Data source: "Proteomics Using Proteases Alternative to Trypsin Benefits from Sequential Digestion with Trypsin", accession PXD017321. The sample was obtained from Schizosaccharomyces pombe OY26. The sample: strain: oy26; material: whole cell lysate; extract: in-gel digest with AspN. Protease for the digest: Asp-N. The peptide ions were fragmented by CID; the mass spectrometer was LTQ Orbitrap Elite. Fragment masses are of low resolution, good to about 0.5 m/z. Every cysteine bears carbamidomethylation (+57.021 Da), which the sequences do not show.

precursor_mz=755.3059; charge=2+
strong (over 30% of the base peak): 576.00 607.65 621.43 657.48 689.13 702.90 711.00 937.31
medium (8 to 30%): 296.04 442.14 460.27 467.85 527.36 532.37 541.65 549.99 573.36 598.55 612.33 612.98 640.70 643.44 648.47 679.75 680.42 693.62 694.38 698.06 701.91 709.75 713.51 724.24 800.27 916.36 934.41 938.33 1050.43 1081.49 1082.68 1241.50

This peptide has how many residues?
Peptide length = 12 residues.

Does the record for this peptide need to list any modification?
No, nothing to report.

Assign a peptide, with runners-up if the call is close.
DDTQIHSHFCYS [0.99]

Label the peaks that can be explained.
b4-H2O+ = 442.14; b4+ or y7-H2O++ = 460.27; b8++ = 467.85; b5+ = 573.36; b10++ = 621.43; y11++ = 698.06; b11++ = 702.90; y6+ = 800.27; b8-H2O+ = 916.36; b8+ = 934.41; y7+ = 937.31; y7+ M+1 = 938.33; y8+ = 1050.43; b9+ = 1081.49; b9+ M+1 = 1082.68; b10+ = 1241.50

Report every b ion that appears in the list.
b5, b8, b9, b10 and b11.

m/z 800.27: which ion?
You are looking at y6+ at m/z 800.27, which corresponds to the last 6 residues (SHFCYS), charge 1+.